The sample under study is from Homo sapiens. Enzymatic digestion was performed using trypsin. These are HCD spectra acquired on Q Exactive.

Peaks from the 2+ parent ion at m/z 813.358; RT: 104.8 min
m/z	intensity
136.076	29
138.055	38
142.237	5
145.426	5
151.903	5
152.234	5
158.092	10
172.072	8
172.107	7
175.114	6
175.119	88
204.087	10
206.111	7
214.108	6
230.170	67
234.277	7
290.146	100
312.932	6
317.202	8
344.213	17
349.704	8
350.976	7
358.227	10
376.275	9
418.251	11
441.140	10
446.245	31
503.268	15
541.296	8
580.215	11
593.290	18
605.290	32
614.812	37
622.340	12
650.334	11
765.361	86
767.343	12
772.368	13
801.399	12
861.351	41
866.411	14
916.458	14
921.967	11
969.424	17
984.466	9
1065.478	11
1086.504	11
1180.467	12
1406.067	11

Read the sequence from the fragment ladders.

Precursor: m/z 813.358; charge: 2+; neutral mass: 1624.701 Da.

y ladder as read from the C-terminus, with water plus a proton (19.018) as the base:
y1 175.119: +156.101 = R
y2 290.146: +115.027 = D
y3 441.140: +150.994 = C(+47.98)
y(n) 861.351: +420.211 = unidentified residues
y(n) 1180.467: +319.116 = unidentified residues
Taking the last y ion from MH+ leaves 445.24 = a gap consistent with D + T, or E + S, after taking off the terminal +229.16

From a start of one proton (1.007), the b ions read from the N-terminal end:
b1 317.202: +316.195 = S with the terminal +229.16
b2 446.245: +129.043 = E
b3 503.268: +57.023 = G
b4 650.334: +147.066 = F
b5 765.361: +115.027 = D
b6 866.411: +101.050 = T

From b 866.411, y 441.140 and the neutral mass: 319.16 = a gap consistent with R + Y

These singly charged ions give only part of the sequence: (tmt)-SEGFDT{319.16}C(triox)DR.

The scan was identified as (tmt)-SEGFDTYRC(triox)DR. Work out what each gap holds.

- YR: calculated 319.164, observed 319.16
Whole peptide: calculated 1624.699 Da, measured 1624.701.

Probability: 0.90
Peak identities: imm. Y 136.08, y1-NH3 158.09, y1 175.12, whole tag 230.17, y2 290.15, b1 317.20, a2 418.25, y3 441.14, b2 446.25, b3 503.27, y4-NH3 580.22, b8++ 593.29, a4 622.34, b4 650.33, b5 765.36, y6 861.35, b6 866.41, y9 1180.47